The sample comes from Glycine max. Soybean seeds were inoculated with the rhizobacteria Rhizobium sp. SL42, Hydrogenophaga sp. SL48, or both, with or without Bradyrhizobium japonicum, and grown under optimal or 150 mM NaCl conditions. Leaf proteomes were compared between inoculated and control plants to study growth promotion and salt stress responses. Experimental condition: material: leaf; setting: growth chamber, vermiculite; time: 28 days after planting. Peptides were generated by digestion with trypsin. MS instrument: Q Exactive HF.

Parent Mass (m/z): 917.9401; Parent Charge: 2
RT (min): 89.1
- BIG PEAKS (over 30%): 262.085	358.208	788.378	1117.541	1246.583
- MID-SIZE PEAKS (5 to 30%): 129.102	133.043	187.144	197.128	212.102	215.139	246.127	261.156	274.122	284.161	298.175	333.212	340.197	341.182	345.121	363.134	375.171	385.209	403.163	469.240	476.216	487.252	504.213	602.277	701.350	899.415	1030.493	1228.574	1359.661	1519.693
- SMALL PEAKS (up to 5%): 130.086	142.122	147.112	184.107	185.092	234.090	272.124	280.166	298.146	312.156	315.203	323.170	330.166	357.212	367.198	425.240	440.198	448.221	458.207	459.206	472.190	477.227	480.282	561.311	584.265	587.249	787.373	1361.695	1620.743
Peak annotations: 147.112 [y1], 261.156 [y2], 358.208 [y3], 487.252 [y4], 602.277 [y5], 701.350 [y6], 788.378 [y7], 1030.493 [y9], 1117.541 [y10], 1246.583 [y11], 1359.661 [y12], 1519.693 [y13], 1620.743 [y14], 215.139 [b2], 476.216 [b4], 129.102 [y1-H2O], 130.086 [y1-NH3], 340.197 [y3-H2O], 341.182 [y3-NH3], 469.240 [y4-H2O], 584.265 [y5-H2O], 899.415 [y8-H2O], 1228.574 [y11-H2O], 197.128 [b2-H2O], 298.175 [b3-H2O], 458.207 [b4-H2O], 787.373 [b7-H2O], 187.144 [a2], 448.221 [a4], 184.107 [internal PN-CO], 212.102 [internal PN], 234.090 [internal TC(+57.02)-CO], 246.127 [internal C(+57.02)L-CO], 262.085 [internal TC(+57.02)], 274.122 [internal C(+57.02)L], 312.156 [internal LES-H2O], 330.166 [internal LES], 345.121 [internal TTC(+57.02)-H2O], 363.134 [internal TTC(+57.02)], 375.171 [internal TC(+57.02)L], 403.163 [internal C(+57.02)LE], 459.206 [internal ESIE], 504.213 [internal TC(+57.02)LE], 133.043 [Imm-C(cam)]
Putative IDs:
1. ITTC(+57.02)LESIESVDEPNK, secure
Calculated monoisotopic mass: 1833.8666 Da | Matched intensity: 89% | Bonds covered: 13 of 15 | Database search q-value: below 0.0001 | Measured neutral mass: 1833.866 Da